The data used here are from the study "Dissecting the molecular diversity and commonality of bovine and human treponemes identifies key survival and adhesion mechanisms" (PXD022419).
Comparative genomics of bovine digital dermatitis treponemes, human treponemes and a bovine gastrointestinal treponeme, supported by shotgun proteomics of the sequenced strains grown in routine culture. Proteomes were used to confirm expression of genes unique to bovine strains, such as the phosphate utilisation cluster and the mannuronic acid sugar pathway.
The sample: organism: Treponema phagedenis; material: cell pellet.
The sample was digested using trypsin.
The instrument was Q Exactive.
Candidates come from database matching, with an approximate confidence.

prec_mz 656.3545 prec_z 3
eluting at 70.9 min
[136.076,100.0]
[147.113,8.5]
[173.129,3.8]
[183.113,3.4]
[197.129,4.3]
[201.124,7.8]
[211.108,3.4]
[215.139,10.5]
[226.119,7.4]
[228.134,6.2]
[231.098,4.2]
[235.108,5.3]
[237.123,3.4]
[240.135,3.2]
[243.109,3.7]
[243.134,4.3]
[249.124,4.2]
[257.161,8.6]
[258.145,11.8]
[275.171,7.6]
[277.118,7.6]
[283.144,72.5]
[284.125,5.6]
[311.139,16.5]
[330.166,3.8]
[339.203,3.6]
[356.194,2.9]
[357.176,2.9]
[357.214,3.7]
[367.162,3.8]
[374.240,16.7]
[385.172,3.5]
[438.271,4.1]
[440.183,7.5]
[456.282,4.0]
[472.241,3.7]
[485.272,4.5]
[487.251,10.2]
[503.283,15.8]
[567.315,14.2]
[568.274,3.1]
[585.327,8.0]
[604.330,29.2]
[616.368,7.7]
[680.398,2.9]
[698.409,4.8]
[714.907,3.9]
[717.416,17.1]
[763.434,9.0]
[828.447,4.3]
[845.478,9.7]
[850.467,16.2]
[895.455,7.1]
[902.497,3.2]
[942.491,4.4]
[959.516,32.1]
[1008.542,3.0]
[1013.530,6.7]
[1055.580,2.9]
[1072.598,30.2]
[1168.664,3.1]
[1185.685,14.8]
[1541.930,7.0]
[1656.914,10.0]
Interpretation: YFEVDKLINQLTEVQK
Certainty: high
Precursor error: +0.3 ppm
Backbone bonds with an ion: 14 of 15
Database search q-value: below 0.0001
Observed mass: 1966.042 Da
Fragment matches: 136.076 = immonium Y | 147.113 = y1+ | 197.129 = int LT-H2O | 215.139 = int LT | 228.134 = int IN | 231.098 = int TE | 243.109 = int NQ | 249.124 = int FE-CO | 257.161 = y2-H2O+ | 258.145 = y2-NH3+ | 275.171 = y2+ | 277.118 = int FE | 283.144 = a2+ | 311.139 = b2+ | 330.166 = int TEV | 356.194 = int INQ | 357.176 = int EVQ | 357.214 = y3-NH3+ | 374.240 = y3+ | 440.183 = b3+ | 456.282 = int VDKL | 472.241 = int EVDK | 485.272 = y4-H2O+ | 503.283 = y4+ | 604.330 = y5+ | 714.907 = y12++ | 717.416 = y6+ | 828.447 = y7-NH3+ | 845.478 = y7+ | 895.455 = b7+ | 902.497 = y15++ | 942.491 = y8-NH3+ | 959.516 = y8+ | 1008.542 = b8+ | 1055.580 = y9-NH3+ | 1072.598 = y9+ | 1168.664 = y10-NH3+ | 1185.685 = y10+ | 1656.914 = y14+